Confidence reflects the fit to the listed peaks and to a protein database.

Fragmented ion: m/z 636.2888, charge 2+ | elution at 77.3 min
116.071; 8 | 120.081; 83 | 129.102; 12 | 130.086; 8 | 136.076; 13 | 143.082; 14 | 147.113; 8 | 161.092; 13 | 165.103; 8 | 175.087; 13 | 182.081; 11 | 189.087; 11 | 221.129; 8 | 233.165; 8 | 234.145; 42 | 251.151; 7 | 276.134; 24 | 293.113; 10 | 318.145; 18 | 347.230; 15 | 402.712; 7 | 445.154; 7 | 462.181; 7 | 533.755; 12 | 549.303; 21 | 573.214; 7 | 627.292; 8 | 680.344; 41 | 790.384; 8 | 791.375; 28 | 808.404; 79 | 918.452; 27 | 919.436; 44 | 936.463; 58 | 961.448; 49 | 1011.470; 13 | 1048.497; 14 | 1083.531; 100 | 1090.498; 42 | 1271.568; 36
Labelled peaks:
182.08: y1 +Y
251.15: b2 +HL
961.45: b7
1090.50: b8 +E
293.11: y2-H2O
627.29: precursor-H2O²⁺
1271.57: precursor
120.08: immonium F
136.08: immonium Y
Peptide: HLRDYFEEY (0.90)
Modifications: none
Calculated mass: 1270.5619 Da
Error: +0.9 ppm
Share of listed intensity explained: 28%
Organism: Homo sapiens
Further peaks fit a co-eluting peptide: STFQQM(+15.99)WISK (2+), giving y1 147.11, b2 189.09, y2 234.15, y3 347.23, y5 680.34, y6 808.40, y7 936.46, y8 1083.53

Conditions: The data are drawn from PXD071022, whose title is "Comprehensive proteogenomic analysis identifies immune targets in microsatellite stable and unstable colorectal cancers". Source species: Homo sapiens. The sample: material: primary tumor tissue (colon); clinical group: colorectal adenocarcinoma; extract: HLA class I peptides (W6/32 immunoprecipitation). The analysis was done without digesting the sample with a protease. Data were collected on Orbitrap Ascend.